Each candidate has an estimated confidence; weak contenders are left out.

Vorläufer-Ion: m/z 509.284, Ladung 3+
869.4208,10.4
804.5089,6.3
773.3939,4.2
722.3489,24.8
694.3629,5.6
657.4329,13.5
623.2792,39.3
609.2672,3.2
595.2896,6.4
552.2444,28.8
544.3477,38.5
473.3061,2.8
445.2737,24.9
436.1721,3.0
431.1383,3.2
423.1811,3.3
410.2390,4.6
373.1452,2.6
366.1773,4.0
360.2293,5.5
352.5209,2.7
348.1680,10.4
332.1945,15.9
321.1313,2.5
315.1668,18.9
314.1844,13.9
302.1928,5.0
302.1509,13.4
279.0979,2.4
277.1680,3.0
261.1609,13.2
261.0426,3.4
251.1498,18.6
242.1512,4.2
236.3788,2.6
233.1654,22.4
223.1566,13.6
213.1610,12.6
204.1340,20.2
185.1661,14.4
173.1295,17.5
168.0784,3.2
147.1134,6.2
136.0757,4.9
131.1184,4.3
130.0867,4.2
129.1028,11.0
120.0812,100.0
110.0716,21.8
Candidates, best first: {"HLDADAVFIVLQGK": "99%"}
Molecular formula: C70H112N18O20
Theoretical neutral mass: 1524.8300 Da
Intensity explained: 84%
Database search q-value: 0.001
Neutral mass: 1524.830 Da
Cleavage: one end was not made by the enzyme
Stretches of unproven order: H1-L2, A4-D5
Peak identities:
imm(H): 110.0716
imm(F): 120.0812
y1-H2O: 129.1028
y1-NH3: 130.0867
y1: 147.1134
int IV-CO: 185.1661
y2: 204.1340
int IV: 213.1610
a2: 223.1566
int FI-CO: 233.1654
int LQ: 242.1512
b2: 251.1498
int FI: 261.1609
y3-H2O: 314.1844
y3-NH3: 315.1668
y3: 332.1945
b3-H2O: 348.1680
int VFI: 360.2293
b3: 366.1773
y4: 445.2737
y5: 544.3477
b5: 552.2444
a6: 595.2896
b6: 623.2792
y6: 657.4329
b7: 722.3489
y7: 804.5089
b8: 869.4208

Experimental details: The sample is from Arabidopsis thaliana. The sample: strain: Col-0; genotype: wild type; extract: heat-stable protein fraction. The protein sample was treated with trypsin for digestion. The measurements used Q Exactive HF as the mass spectrometer and HCD for fragmentation.